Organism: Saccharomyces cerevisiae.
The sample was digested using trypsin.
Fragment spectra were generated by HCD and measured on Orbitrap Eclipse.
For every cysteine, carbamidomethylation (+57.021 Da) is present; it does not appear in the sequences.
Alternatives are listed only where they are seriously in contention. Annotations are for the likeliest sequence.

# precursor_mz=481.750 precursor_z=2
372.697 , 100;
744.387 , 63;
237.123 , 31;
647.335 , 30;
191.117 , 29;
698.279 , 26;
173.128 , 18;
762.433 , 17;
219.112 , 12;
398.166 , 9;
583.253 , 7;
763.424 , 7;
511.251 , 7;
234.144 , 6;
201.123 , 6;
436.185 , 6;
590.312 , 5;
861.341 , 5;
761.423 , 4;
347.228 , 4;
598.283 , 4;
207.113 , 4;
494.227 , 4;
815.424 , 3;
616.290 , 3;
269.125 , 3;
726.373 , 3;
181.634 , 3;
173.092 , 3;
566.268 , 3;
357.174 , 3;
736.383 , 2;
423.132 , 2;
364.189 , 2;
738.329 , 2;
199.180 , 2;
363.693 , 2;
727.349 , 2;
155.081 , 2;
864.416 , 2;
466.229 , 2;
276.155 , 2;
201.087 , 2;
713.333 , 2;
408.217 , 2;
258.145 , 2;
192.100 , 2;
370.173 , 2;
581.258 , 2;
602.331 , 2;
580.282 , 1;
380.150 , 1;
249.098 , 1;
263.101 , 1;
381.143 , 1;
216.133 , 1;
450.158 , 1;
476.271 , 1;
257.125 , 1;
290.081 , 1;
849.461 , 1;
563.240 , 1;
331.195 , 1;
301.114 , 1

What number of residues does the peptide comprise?
Residue count: 9.

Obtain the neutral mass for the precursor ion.
961.485 Da, obtained as 2 × (m/z − 1.00728).

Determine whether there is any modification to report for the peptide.
No, none to report.

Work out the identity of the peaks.
234.144 y(2) +SK | 347.228 y(3) +L | 476.271 y(4) +E | 590.312 y(5) +N | 647.335 y(6) +G | 744.387 y(7) +P | 372.697 y(7)^2+ | 815.424 y(8) +A | 408.217 y(8)^2+ | 219.112 b(2) +FA | 216.133 y(2)-H2O | 726.373 y(7)-H2O | 363.693 y(7)-H2O^2+ | 191.117 a(2) | 155.081 int PG | 173.128 int LS-CO | 201.123 int LS | 269.125 int PGN | 301.114 int GNE | 357.174 int NEL | 398.166 int PGNE | 511.251 int PGNEL | 598.283 int PGNELS

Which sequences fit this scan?
FAPGNELSK
Estimated probability: 0.99

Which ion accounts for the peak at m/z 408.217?
The annotation at m/z 408.217 is y(8)^2+, which stands for the last 8 residues (APGNELSK), charge 2+.